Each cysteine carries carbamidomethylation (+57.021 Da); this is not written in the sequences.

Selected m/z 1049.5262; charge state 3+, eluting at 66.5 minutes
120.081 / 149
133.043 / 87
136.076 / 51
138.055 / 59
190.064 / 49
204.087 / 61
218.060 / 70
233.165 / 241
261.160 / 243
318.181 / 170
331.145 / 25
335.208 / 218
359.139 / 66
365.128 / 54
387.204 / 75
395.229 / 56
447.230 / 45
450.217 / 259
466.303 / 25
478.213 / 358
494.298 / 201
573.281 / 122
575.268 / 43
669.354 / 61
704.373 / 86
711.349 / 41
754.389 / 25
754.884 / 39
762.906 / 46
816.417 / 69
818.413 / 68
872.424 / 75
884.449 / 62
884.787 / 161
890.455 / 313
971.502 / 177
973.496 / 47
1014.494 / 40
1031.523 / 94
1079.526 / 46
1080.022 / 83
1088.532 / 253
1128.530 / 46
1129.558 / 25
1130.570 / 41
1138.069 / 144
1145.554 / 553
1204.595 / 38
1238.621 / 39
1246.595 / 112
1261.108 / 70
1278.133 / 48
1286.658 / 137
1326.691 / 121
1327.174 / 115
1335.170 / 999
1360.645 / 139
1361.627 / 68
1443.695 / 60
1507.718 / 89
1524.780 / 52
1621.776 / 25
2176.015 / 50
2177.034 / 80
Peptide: FLGCPPSIVPSEKLFNTPTEN(+0.98)GSLGQSRL
Conf.: 75%
Other contenders: FLGCPPSIVPSEKLFNTPTENGSLGQ(+0.98)SRL (confidence 10%)
Protein: Zinc finger BED domain-containing protein 4 (ZBED4, O75132) | Species: Homo sapiens | Measured neutral mass: 3145.557 Da
Annotation, taking the likeliest candidate: 120.08 = imm(F), 133.04 = imm(C(cam)), 190.06 = int(GC-CO), 218.06 = int(GC), 233.17 = a2, 261.16 = b2, 318.18 = b3, 395.23 = int(PPSI), 450.22 = a4, 478.21 = b4, 573.28 = y11-NH3²⁺, 575.27 = b5, 754.39 = b14-H2O²⁺, 754.88 = b14-NH3²⁺, 872.42 = b8, 971.50 = b9, 1031.52 = y19-NH3²⁺, 1079.53 = y20-H2O²⁺, 1080.02 = y20-NH3²⁺, 1088.53 = y20²⁺, 1129.56 = y21-NH3²⁺, 1138.07 = y21²⁺, 1145.55 = y11-NH3, 1278.13 = y24-NH3²⁺, 1286.66 = y24²⁺, 1326.69 = y25-NH3²⁺, 1335.17 = y25²⁺, 1360.65 = y13, 1443.70 = y27²⁺, 1621.78 = y15

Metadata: Source species: Homo sapiens. Ion dissociation was performed by HCD.